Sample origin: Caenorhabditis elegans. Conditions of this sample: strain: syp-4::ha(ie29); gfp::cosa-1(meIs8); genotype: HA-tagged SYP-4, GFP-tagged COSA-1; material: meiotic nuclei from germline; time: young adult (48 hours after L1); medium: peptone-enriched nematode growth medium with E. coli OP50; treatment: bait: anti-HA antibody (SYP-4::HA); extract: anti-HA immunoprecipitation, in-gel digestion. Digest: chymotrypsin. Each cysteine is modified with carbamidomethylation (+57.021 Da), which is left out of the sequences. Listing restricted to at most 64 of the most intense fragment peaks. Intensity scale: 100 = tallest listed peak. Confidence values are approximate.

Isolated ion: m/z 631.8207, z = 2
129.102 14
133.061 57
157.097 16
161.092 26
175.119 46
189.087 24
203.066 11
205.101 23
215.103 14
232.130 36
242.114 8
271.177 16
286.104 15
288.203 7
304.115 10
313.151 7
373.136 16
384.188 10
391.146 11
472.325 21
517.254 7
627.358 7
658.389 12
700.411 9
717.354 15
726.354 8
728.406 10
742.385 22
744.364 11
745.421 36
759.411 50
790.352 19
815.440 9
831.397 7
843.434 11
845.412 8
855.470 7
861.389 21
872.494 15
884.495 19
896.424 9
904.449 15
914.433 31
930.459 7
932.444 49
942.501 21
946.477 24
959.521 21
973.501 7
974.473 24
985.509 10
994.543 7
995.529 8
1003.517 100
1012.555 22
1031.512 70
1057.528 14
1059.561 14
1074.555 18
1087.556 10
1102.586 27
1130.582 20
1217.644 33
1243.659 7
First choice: TSDSIGRQSVVN (near certain)
Mods: none
Calculated monoisotopic mass: 1261.6262 Da
Explained intensity: 57%
Bond coverage: 9 of 11
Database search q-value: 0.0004
Protein match: T-complex protein 1 subunit alpha (cct-1, P41988)
Position in protein: 143-154
Species: Caenorhabditis elegans
Measured neutral mass: 1261.627 Da
Assigned peaks:
| m/z | ion |
|---|---|
| 133.061 | y1 |
| 161.092 | a2 |
| 189.087 | b2 |
| 203.066 | SD internal |
| 215.103 | y2-17 |
| 232.130 | y2 |
| 286.104 | b3-18 |
| 304.115 | b3 |
| 373.136 | b4-18 |
| 391.146 | b4 |
| 717.354 | b7 |
| 742.385 | y7-17 |
| 759.411 | y7 |
| 845.412 | b8 |
| 855.470 | y8-17 |
| 872.494 | y8 |
| 904.449 | a9 |
| 914.433 | b9-18 |
| 932.444 | b9 |
| 942.501 | y9-17 |
| 959.521 | y9 |
| 1003.517 | a10 |
| 1031.512 | b10 |
| 1057.528 | y10-17 |
| 1074.555 | y10 |
| 1102.586 | a11 |
| 1130.582 | b11 |